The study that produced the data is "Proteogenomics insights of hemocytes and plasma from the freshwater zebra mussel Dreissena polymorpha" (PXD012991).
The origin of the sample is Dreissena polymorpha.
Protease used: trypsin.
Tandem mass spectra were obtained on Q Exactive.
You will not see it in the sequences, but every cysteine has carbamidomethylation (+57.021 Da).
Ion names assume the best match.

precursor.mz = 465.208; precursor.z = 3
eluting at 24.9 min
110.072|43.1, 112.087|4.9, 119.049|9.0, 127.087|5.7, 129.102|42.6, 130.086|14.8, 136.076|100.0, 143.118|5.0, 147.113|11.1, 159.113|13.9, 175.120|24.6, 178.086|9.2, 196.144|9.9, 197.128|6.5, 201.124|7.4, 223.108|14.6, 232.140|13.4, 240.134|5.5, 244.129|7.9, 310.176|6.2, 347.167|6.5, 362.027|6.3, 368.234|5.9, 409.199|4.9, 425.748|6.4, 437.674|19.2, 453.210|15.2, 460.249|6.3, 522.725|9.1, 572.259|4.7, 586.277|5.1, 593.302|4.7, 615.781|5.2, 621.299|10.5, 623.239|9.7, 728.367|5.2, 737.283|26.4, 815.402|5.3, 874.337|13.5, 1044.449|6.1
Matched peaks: 110.072 immonium H | 112.087 immonium R-NH3 | 136.076 immonium Y | 175.120 y1 | 223.108 a2 | 244.129 internal SVG | 437.674 y6^2+ | 522.725 y8^2+ | 572.259 y9^2+ | 615.781 y10^2+ | 623.239 y4 | 737.283 y5 | 874.337 y6 | 1044.449 y8
Best hit: YSVGLHNCCQR
Chance of being right: 99%
Mods: only the fixed ones
Bond coverage: 7 of 10
Protein match: DCC-interacting protein 13-alpha (DPMN_121040, A0A9D4JP55)
Organism: Dreissena polymorpha
Precursor neutral mass: 1392.602 Da